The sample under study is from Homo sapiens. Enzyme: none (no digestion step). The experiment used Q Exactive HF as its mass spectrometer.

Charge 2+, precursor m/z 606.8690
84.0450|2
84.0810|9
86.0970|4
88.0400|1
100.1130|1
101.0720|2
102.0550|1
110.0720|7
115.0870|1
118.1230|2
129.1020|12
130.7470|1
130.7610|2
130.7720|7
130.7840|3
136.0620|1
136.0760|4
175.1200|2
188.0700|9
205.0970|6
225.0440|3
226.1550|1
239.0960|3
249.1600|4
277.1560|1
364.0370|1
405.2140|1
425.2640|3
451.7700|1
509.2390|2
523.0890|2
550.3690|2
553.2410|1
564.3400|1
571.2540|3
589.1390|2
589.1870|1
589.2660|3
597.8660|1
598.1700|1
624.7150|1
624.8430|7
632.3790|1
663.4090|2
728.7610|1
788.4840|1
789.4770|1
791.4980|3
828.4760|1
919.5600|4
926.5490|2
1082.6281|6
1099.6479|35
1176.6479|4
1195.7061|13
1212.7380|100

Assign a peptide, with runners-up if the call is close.
  IYQKVRHRL	confident

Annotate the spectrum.
imm(Q-NH3) 84.05
imm(K-NH3) 84.08
imm(L/I) 86.10
imm(Q) 101.07
imm(H) 110.07
imm(Y) 136.08
a2 249.16
b2 277.16
b3 405.21
y3 425.26
y4-NH3 564.34
parent-H2O++ 597.87
b5 632.38
y5-NH3 663.41
b6 788.48
y6-NH3 791.50
y7-NH3 919.56
y8-NH3 1082.63
y8 1099.65
parent 1212.74

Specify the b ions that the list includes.
b2, b3, b5 and b6.

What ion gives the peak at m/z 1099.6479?
That's y8 at m/z 1099.6479, in other words the last 8 residues (YQKVRHRL), charge 1+.

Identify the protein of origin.
Striatin-interacting protein 1 (STRIP1, Q5VSL9), residues 739 to 747.

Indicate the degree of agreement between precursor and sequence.
m/z (calc) = 606.8698; error = -1.4 ppm.